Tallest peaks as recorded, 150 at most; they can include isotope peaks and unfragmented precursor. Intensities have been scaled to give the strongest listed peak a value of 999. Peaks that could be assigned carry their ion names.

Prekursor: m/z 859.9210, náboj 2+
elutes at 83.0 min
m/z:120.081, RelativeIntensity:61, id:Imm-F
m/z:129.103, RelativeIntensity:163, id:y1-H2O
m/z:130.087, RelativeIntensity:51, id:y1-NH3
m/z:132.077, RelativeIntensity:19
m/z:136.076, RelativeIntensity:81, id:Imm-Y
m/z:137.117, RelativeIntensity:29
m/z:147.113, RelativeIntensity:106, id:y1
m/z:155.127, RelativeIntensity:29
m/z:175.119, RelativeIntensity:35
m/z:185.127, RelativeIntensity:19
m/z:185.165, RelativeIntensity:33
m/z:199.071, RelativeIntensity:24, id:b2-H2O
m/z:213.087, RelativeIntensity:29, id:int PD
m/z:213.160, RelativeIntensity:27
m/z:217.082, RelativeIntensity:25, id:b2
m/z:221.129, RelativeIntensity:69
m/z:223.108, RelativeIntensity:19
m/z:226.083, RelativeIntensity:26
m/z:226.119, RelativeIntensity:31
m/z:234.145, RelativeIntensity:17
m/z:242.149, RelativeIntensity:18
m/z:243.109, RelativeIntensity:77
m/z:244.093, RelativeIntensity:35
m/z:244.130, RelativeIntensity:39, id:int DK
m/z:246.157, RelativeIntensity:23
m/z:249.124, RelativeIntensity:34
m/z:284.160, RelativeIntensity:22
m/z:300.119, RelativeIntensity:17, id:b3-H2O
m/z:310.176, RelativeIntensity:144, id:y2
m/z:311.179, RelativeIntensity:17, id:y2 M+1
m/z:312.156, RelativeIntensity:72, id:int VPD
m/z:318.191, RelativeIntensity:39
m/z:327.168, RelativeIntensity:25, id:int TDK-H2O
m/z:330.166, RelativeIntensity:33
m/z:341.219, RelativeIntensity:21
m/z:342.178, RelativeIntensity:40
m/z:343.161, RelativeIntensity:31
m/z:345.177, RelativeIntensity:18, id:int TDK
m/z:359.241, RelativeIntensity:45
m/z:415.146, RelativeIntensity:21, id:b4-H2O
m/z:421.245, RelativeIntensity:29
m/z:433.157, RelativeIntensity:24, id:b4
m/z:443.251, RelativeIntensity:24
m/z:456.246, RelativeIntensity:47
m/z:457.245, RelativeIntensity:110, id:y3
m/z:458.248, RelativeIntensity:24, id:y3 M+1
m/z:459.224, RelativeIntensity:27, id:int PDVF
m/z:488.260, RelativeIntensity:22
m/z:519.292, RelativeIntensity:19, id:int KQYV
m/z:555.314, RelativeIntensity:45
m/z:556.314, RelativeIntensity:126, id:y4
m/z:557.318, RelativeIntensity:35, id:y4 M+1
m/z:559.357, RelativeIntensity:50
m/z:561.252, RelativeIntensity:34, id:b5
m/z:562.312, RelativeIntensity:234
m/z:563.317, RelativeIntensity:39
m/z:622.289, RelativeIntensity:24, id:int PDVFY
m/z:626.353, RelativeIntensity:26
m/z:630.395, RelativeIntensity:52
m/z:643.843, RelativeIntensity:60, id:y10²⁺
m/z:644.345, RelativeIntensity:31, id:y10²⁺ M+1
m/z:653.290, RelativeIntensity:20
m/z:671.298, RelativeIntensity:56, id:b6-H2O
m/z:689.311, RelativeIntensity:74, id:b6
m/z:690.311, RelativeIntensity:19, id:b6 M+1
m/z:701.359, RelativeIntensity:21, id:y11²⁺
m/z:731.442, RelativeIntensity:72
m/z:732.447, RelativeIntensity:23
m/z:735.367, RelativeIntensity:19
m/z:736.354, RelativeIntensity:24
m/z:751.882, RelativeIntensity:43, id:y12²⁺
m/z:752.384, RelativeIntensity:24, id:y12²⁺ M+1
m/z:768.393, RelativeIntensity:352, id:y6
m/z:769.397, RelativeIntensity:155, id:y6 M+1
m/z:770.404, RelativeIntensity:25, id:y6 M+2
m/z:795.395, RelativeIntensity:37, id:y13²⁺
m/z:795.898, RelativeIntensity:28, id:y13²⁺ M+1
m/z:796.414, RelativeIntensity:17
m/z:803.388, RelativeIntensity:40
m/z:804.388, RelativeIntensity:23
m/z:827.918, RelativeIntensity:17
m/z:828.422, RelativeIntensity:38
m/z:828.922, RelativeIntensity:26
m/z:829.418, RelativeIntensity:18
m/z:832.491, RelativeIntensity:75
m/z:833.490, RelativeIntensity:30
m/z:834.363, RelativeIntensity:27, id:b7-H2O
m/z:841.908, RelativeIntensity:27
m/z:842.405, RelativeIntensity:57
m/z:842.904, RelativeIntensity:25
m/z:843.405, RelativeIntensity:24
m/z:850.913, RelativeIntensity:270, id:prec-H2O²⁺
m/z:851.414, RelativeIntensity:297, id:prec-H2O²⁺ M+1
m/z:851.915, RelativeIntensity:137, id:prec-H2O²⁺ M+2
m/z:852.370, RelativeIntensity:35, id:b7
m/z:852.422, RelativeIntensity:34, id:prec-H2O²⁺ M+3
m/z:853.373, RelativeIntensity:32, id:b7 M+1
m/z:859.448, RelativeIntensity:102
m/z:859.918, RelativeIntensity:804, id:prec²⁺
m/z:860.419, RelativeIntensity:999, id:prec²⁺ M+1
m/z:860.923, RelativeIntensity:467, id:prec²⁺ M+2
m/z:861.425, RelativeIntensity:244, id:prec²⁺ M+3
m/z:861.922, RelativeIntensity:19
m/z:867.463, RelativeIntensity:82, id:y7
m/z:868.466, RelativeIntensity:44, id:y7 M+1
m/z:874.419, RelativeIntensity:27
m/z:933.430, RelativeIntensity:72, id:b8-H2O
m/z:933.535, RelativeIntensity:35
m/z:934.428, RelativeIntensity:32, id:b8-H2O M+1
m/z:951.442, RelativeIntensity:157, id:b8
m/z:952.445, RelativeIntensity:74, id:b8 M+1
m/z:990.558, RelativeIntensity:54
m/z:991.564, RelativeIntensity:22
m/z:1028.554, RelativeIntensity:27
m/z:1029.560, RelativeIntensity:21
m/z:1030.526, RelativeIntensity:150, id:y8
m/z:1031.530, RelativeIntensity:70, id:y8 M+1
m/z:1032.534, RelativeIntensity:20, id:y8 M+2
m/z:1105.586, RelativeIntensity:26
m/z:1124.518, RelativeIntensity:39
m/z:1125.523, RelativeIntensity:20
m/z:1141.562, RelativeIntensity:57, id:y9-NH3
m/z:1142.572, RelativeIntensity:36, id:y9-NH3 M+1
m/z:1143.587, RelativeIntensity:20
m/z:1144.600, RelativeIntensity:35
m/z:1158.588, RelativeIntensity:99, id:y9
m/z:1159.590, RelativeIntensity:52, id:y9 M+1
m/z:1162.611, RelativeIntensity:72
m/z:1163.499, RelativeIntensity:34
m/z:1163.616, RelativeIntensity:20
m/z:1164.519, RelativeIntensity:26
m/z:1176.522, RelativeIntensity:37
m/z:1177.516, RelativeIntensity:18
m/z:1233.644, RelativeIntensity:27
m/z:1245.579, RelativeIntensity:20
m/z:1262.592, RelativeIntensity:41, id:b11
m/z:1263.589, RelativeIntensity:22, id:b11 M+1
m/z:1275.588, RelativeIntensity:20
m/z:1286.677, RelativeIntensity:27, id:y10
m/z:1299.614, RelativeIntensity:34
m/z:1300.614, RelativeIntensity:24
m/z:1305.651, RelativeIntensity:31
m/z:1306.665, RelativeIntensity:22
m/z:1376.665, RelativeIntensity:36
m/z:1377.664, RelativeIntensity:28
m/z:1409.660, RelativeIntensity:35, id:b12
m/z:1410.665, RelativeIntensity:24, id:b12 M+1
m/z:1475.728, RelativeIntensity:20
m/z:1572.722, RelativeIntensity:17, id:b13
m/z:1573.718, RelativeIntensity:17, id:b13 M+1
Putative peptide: ESTDKQYVPDVFYK - 0.99
Modified residues: none; Molecular formula: C79H115N17O26; Mass error: +4.4 ppm; Matched intensity: 70%; Backbone bonds with an ion: 12 of 13; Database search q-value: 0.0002; Organism: Drosophila melanogaster; Stretches of unproven order: P9-D10

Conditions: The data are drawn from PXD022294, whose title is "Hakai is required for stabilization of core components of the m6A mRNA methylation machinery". Sample origin: Drosophila melanogaster. Conditions of this sample: strain: S2R+; material: cells; silac mix: Hakai knockdown (heavy) vs lacZ control knockdown (light), forward. Proteins were digested with trypsin. These are HCD spectra acquired on Q Exactive Plus.